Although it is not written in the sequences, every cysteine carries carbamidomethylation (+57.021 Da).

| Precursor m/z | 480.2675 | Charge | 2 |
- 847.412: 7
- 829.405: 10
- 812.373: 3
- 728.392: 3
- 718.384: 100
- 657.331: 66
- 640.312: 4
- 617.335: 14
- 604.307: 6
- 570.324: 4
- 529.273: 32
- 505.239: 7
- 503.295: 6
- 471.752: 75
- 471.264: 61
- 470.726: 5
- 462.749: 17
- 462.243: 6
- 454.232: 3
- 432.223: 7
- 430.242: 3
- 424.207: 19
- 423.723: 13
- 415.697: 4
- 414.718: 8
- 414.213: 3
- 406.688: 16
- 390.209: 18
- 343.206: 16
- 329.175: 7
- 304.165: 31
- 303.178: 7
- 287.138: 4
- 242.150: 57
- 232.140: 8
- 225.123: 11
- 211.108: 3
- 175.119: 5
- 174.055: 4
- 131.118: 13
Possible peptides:
- LQTNLSAGR [0.99]
Modified residues: none
Theoretical neutral mass: 958.5196 Da
Mass error: +0.9 ppm
Intensity explained: 57%
Bonds covered: 8 of 8
Identified fragments: y1 at 175.12; y2 at 232.14; y3 at 303.18; y4 at 390.21; y5 at 503.30; y6 at 617.34; y7 at 718.38; y8^2+ at 423.72; b2 at 242.15; b5 at 570.32; b7 at 728.39; y8-H2O^2+ at 414.72; b2-NH3 at 225.12; precursor-H2O^2+ at 471.26; precursor-NH3^2+ at 471.75

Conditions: The sample: run type: standard. Fragmented by HCD. The sample consists of synthetic peptides.